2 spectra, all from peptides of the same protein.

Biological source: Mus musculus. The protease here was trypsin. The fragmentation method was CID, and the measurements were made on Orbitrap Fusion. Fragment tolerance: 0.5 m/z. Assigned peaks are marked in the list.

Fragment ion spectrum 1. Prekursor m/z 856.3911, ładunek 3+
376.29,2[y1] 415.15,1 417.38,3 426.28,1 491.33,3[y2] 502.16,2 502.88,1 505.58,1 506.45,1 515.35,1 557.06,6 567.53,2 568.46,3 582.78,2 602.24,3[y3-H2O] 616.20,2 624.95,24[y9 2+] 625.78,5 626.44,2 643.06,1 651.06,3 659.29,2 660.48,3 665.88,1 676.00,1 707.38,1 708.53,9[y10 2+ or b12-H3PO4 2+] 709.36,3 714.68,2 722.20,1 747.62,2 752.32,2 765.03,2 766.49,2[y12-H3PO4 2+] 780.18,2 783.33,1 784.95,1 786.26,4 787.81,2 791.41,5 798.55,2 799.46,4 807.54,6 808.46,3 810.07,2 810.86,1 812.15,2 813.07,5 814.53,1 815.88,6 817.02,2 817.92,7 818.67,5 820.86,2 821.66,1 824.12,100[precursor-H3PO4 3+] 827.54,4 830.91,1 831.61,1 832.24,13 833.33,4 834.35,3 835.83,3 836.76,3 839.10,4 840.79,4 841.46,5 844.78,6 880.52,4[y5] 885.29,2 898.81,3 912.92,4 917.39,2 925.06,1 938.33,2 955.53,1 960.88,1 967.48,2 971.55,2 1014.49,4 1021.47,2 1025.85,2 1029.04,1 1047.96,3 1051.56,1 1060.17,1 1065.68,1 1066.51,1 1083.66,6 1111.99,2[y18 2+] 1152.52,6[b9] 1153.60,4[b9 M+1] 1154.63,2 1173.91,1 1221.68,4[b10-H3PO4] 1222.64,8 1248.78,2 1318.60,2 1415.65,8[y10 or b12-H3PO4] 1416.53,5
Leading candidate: [TMT6plex]-DYNASASTIS[Phospho]PPSSMEEDK[TMT6plex], probability 0.95

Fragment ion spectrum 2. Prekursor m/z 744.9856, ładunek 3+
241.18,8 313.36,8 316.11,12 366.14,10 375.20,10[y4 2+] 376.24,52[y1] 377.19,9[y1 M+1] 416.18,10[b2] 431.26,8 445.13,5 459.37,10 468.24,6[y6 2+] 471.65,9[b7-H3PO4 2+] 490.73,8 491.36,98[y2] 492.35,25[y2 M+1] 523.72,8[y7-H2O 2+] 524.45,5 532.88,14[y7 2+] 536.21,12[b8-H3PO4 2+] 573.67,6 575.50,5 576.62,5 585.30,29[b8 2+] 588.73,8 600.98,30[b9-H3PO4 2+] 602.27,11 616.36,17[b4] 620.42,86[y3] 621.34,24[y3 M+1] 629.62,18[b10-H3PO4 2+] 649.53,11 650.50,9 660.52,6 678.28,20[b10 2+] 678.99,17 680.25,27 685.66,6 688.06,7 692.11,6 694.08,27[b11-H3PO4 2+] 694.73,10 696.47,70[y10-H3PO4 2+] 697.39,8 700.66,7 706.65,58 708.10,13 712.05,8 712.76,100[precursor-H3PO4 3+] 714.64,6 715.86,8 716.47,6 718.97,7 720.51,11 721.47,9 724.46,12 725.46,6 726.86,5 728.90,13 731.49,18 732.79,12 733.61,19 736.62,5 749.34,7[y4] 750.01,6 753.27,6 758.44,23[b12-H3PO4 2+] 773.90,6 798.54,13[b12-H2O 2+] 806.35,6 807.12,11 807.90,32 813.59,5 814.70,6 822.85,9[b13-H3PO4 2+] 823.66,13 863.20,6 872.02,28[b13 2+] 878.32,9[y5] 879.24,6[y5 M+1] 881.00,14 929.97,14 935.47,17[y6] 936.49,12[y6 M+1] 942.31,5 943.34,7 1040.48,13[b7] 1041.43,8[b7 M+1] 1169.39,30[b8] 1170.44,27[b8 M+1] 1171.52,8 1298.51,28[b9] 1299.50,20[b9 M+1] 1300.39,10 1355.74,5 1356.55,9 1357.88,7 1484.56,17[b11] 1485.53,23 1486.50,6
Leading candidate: [TMT6plex]-GEAEQS[Phospho]EEEGEEEDK[TMT6plex], probability 0.99

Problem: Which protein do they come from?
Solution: Microtubule-associated protein 1B (Map1b, P14873).